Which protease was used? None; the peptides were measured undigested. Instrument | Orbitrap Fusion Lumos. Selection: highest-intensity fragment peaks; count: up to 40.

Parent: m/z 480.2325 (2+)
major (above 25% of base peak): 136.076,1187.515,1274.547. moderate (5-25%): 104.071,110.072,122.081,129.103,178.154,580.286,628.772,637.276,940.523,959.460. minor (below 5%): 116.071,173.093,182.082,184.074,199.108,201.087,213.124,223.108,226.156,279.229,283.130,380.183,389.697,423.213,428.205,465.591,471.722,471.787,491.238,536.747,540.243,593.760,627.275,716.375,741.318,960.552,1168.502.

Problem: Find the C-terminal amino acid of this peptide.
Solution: Y, that is, tyrosine.

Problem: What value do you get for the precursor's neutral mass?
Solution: Subtract 1.00728 from the m/z and multiply the result by 2: 958.450 Da.

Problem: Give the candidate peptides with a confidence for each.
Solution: NEKHAPTY (very high, 99%)

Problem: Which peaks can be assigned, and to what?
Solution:
imm H 110.072
imm Y 136.076
y(1) 182.082
y(2) 283.130
y(3) 380.183
b(7) 2+ 389.697
y(7) 2+ 423.213
prec-NH3 2+ 471.722
b(4)-H2O 491.238
b(5) 580.286
y(6) 716.375
prec 959.460

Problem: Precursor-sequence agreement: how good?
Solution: -0.4 ppm, based on a calculated m/z of 480.2327.